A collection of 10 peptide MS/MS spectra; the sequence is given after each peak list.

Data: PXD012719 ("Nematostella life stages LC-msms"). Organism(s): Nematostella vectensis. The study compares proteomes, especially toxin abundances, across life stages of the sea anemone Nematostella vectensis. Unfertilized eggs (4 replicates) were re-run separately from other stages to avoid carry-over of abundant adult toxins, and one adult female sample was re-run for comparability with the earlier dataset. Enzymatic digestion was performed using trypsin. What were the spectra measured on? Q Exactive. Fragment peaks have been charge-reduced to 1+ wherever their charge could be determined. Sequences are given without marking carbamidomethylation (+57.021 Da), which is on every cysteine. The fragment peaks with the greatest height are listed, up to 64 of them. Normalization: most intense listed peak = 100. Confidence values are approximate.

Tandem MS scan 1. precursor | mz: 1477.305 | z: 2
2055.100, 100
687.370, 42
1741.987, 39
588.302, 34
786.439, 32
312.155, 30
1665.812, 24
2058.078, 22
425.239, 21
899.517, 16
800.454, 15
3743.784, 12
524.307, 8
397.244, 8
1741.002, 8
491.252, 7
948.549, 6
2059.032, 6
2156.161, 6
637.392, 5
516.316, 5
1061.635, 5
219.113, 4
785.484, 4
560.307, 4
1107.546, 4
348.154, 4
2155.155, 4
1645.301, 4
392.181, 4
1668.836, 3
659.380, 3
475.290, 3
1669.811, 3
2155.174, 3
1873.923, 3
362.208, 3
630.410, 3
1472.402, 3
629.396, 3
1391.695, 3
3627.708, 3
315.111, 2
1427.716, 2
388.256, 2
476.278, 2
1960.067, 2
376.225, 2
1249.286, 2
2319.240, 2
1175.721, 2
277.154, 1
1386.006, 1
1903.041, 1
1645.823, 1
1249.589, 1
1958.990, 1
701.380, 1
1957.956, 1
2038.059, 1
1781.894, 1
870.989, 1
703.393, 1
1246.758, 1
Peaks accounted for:
m/z 2055.100: y19
m/z 687.370: PVDIYV internal
m/z 588.302: PVDIY internal
m/z 312.155: PVD internal
m/z 425.239: IPVD internal
m/z 899.517: b8
m/z 800.454: b7
m/z 524.307: b5
m/z 1741.002: y16
m/z 491.252: VDIY internal
m/z 948.549: y8
m/z 637.392: b6
m/z 516.316: y4
m/z 1061.635: y9
m/z 785.484: y7
m/z 392.181: DIY internal
m/z 629.396: y5
m/z 315.111: PGC internal
m/z 388.256: y3
m/z 376.225: IYV internal
m/z 2038.059: y19-NH3
m/z 870.989: y16++
Shortlist:
* VIPVDIYVPGCPPTAEALLYGVLQLQK	fairly confident
Modifications: only the fixed ones | Bond coverage: 11 of 26

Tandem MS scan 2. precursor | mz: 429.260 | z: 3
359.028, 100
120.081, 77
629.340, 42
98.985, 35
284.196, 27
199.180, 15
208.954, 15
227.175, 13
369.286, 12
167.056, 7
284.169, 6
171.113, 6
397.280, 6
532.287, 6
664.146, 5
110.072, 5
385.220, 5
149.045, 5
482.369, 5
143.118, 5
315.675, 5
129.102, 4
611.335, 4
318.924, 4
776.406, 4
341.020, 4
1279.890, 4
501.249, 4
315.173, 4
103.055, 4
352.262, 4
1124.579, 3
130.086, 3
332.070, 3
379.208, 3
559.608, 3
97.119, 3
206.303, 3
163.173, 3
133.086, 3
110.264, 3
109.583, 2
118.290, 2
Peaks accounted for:
m/z 120.081: immonium F
m/z 629.340: y5
m/z 284.196: b3
m/z 199.180: LL-CO internal
m/z 227.175: LL internal
m/z 369.286: a4
m/z 284.169: y2
m/z 171.113: b2
m/z 397.280: b4
m/z 532.287: y4
m/z 110.072: immonium H
m/z 385.220: y3
m/z 143.118: a2
m/z 129.102: y1-H2O
m/z 611.335: y5-H2O
m/z 776.406: y6
m/z 315.173: y5++
m/z 130.086: y1-NH3
Shortlist:
* LGLLLFPFTHK	confident
Modifications: none | Bond coverage: 8 of 10

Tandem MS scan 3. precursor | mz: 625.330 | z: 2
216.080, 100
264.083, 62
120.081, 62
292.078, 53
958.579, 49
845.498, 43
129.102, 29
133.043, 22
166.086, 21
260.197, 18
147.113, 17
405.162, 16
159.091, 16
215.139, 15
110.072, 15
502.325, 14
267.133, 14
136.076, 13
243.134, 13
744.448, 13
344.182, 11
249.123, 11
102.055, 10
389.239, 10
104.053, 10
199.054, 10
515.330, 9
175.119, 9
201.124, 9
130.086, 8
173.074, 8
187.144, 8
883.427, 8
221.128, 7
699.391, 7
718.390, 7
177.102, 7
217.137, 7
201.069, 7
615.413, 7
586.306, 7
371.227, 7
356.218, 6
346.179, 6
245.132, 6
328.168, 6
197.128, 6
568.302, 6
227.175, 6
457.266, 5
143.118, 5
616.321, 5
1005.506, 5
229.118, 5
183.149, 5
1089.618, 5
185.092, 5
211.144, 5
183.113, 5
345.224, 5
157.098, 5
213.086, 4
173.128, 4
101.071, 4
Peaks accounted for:
m/z 264.083: a2
m/z 292.078: b2
m/z 958.579: y8
m/z 845.498: y7
m/z 129.102: y1-H2O
m/z 133.043: a1
m/z 260.197: y2
m/z 147.113: y1
m/z 405.162: b3
m/z 502.325: y4
m/z 744.448: y6
m/z 344.182: LTE internal
m/z 102.055: immonium E
m/z 389.239: y3
m/z 104.053: immonium M
m/z 130.086: y1-NH3
m/z 615.413: y5
m/z 371.227: y3-H2O
m/z 356.218: EIL internal
m/z 346.179: MLT internal
m/z 328.168: MLT-H2O internal
m/z 457.266: LTEI internal
m/z 616.321: precursor-H2O++
m/z 1089.618: y9
Shortlist:
* CMLTEILELK	confident
Modifications: only the fixed ones | Bond coverage: 9 of 9

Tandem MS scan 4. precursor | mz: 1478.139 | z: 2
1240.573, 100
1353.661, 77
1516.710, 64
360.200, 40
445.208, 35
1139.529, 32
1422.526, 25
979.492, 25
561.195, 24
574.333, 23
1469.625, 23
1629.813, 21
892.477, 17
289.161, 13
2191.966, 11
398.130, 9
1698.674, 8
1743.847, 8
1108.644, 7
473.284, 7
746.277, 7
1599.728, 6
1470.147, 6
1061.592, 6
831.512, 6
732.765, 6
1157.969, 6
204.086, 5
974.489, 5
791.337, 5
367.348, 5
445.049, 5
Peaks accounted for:
m/z 1240.573: y11
m/z 1353.661: y12
m/z 1516.710: y13
m/z 360.200: y3
m/z 1139.529: y10
m/z 1422.526: b13-NH3
m/z 979.492: y9
m/z 561.195: b5-NH3
m/z 574.333: y5
m/z 1469.625: precursor-NH3++
m/z 1629.813: y14
m/z 892.477: y8
m/z 289.161: y2
m/z 2191.966: y19
m/z 398.130: b4-NH3
m/z 1698.674: b15-NH3
m/z 1743.847: y15
m/z 473.284: y4
m/z 746.277: b7-H2O
Shortlist:
* QDGNYADSSNCNLYITCSNGFTIANR	confident
Modifications: only the fixed ones | Bond coverage: 13 of 25

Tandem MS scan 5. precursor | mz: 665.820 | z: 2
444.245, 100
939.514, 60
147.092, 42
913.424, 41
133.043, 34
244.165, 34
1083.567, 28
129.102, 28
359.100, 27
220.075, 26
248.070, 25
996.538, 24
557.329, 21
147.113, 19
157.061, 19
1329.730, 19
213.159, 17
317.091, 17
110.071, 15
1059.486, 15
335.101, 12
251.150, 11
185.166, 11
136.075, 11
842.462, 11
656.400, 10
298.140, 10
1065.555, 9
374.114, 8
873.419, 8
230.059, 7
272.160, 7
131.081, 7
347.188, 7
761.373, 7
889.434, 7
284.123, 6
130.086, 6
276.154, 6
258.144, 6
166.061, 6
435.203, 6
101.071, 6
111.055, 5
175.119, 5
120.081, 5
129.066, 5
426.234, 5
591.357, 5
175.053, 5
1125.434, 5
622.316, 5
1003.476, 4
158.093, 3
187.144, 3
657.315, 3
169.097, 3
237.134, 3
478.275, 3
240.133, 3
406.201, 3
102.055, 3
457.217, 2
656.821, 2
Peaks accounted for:
m/z 444.245: y4
m/z 939.514: y9
m/z 133.043: a1
m/z 1083.567: y11
m/z 129.102: y1-H2O
m/z 220.075: a2
m/z 248.070: b2
m/z 996.538: y10
m/z 557.329: y5
m/z 147.113: y1
m/z 213.159: VL internal
m/z 317.091: b3-H2O
m/z 335.101: b3
m/z 185.166: VL-CO internal
m/z 842.462: y8
m/z 656.400: y6
m/z 298.140: PAE internal
m/z 1065.555: y11-H2O
m/z 374.114: b4-H2O
m/z 230.059: b2-H2O
m/z 347.188: y3
m/z 284.123: PGE internal
m/z 130.086: y1-NH3
m/z 276.154: y2
m/z 258.144: y2-H2O
m/z 426.234: y4-H2O
m/z 169.097: PA internal
m/z 102.055: immonium E
Shortlist:
* CSSGPGEVLPAEK	confident
Modifications: only the fixed ones | Bond coverage: 10 of 12

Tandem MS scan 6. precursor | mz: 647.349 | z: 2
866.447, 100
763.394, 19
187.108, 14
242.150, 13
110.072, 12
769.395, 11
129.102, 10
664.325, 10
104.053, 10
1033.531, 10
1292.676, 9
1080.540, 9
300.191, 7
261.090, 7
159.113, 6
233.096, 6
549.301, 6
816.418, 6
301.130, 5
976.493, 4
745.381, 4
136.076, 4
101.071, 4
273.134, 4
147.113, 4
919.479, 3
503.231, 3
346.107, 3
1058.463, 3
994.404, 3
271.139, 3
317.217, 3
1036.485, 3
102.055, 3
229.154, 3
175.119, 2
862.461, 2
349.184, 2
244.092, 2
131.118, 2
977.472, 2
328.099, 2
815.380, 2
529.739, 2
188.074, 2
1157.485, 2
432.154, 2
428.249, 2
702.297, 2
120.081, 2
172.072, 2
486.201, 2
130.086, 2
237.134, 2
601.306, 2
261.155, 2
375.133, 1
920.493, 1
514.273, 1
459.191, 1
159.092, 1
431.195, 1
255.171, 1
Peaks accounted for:
m/z 866.447: y10
m/z 763.394: b8-NH3
m/z 187.108: b2
m/z 242.150: LQ internal
m/z 769.395: y9
m/z 300.191: b3
m/z 159.113: a2
m/z 976.493: y11-H2O
m/z 101.071: immonium Q
m/z 175.119: y1
m/z 977.472: y11-NH3
m/z 428.249: b4
m/z 601.306: y7
m/z 514.273: y6
Shortlist:
* SVLQPPASAGPGGR	confident
Modifications: none | Bond coverage: 7 of 13

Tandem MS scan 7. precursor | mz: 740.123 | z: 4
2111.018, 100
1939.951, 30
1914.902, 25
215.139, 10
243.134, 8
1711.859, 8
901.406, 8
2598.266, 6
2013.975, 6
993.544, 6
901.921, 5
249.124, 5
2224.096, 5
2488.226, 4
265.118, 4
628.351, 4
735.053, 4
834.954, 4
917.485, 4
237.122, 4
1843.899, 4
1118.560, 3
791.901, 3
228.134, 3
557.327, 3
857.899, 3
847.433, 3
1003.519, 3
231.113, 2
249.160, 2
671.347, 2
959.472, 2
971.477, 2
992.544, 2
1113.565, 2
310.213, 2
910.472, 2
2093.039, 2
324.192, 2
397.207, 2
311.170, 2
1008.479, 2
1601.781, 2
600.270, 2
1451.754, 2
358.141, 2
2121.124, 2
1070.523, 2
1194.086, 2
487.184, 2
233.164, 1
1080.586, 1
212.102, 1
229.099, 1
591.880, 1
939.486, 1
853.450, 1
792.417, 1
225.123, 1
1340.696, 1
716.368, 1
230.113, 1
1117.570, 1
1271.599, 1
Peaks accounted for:
m/z 2111.018: y18
m/z 1914.902: y16
m/z 215.139: a2
m/z 243.134: b2
m/z 901.406: y15++
m/z 2598.266: y22-H2O
m/z 2013.975: y17
m/z 2224.096: y19
m/z 2488.226: y21
m/z 265.118: TY internal
m/z 834.954: b15-H2O++
m/z 237.122: TY-CO internal
m/z 228.134: VQ internal
m/z 857.899: y14++
m/z 310.213: IPV internal
m/z 2093.039: y18-H2O
m/z 324.192: b3-H2O
m/z 397.207: y3
m/z 311.170: y5-H2O++
m/z 1194.086: y20++
m/z 212.102: QT-H2O internal
m/z 225.123: b2-H2O
m/z 1340.696: b12-H2O
m/z 716.368: b6-H2O
m/z 230.113: QT internal
m/z 1271.599: y10
Shortlist:
* ELVQTYIPVLSDAEKEMKDELESYK	fairly confident
Modifications: none | Bond coverage: 11 of 24

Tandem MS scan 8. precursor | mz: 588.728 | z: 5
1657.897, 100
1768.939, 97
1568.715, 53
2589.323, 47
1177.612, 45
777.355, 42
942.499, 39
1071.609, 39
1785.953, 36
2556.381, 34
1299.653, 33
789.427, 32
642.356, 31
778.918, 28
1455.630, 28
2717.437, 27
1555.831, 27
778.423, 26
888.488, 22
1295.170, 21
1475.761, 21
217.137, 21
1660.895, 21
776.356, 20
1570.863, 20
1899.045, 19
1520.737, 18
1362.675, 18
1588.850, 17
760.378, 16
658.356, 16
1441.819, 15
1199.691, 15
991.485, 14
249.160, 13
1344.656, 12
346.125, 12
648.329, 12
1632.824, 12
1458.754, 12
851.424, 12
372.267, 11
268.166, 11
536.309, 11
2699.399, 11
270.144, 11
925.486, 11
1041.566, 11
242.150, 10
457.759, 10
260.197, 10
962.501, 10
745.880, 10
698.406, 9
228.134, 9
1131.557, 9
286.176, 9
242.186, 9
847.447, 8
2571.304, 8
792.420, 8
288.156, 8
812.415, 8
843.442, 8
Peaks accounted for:
m/z 1657.897: y15
m/z 1768.939: y16-NH3
m/z 942.499: b9
m/z 1071.609: y10
m/z 1785.953: y16
m/z 2556.381: y23
m/z 1570.863: y14
m/z 1899.045: y17
m/z 658.356: PAKDFV internal
m/z 1441.819: y13
m/z 1199.691: y11
m/z 346.125: SEE internal
m/z 536.309: y10++
m/z 925.486: b9-NH3
m/z 1041.566: b10
m/z 260.197: y2
m/z 242.186: a3
Shortlist:
* VGLNPAKDFVLQSEEIKPSDKGDVLIK	fairly confident
Modifications: none | Bond coverage: 10 of 26

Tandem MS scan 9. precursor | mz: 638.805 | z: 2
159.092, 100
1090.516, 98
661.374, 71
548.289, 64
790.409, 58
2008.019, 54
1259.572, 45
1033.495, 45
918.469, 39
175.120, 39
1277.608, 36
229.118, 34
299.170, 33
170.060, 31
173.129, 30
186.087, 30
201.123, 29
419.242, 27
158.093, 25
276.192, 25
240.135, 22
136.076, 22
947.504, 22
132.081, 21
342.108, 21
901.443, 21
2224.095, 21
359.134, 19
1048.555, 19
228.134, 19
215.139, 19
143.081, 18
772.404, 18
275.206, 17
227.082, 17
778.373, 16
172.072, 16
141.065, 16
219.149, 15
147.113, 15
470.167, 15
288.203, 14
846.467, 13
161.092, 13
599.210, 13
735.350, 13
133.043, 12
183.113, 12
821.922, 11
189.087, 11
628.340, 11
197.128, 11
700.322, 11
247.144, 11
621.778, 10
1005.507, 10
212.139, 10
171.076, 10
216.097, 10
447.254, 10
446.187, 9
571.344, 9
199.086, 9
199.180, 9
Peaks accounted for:
m/z 159.092: immonium W
m/z 1090.516: y9
m/z 661.374: y5
m/z 548.289: y4
m/z 790.409: y6
m/z 1033.495: y8
m/z 918.469: y7
m/z 175.120: y1
m/z 419.242: y3
m/z 158.093: y1-NH3
m/z 901.443: y7-NH3
m/z 359.134: b3
m/z 772.404: y6-H2O
m/z 470.167: b4-NH3
m/z 288.203: y2
m/z 599.210: b5-NH3
Shortlist:
* WGDQEIEMLR	confident
Modifications: none | Bond coverage: 9 of 9

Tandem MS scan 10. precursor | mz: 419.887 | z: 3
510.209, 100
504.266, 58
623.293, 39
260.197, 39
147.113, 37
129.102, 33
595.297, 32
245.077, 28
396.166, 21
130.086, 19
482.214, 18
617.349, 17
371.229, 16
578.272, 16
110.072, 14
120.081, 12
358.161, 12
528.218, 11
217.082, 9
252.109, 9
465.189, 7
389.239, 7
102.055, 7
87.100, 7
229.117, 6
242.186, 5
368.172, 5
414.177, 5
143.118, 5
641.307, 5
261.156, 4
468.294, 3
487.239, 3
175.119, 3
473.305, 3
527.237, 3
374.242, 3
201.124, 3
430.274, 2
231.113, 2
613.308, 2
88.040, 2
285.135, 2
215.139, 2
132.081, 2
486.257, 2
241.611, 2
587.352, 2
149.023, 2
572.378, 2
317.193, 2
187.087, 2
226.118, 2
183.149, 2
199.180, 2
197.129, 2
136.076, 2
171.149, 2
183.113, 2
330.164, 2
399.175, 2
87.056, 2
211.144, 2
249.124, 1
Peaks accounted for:
m/z 510.209: b4-H2O
m/z 504.266: y4
m/z 623.293: b5-H2O
m/z 260.197: y2
m/z 147.113: y1
m/z 129.102: y1-H2O
m/z 245.077: DE internal
m/z 396.166: b3-H2O
m/z 130.086: y1-NH3
m/z 617.349: y5
m/z 371.229: y3-H2O
m/z 110.072: immonium H
m/z 120.081: immonium F
m/z 358.161: LDE internal
m/z 528.218: b4
m/z 217.082: DE-CO internal
m/z 252.109: HN internal
m/z 389.239: y3
m/z 102.055: a1
m/z 229.117: LD internal
m/z 242.186: y2-H2O
m/z 414.177: b3
m/z 641.307: b5
m/z 487.239: y4-NH3
m/z 201.124: LD-CO internal
m/z 613.308: a5
m/z 88.040: immonium D
m/z 285.135: FH internal
m/z 486.257: y4-H2O
m/z 399.175: FHN internal
m/z 87.056: immonium N
m/z 249.124: a2
Shortlist:
* EFHNILDEIK	confident
Modifications: none | Bond coverage: 7 of 9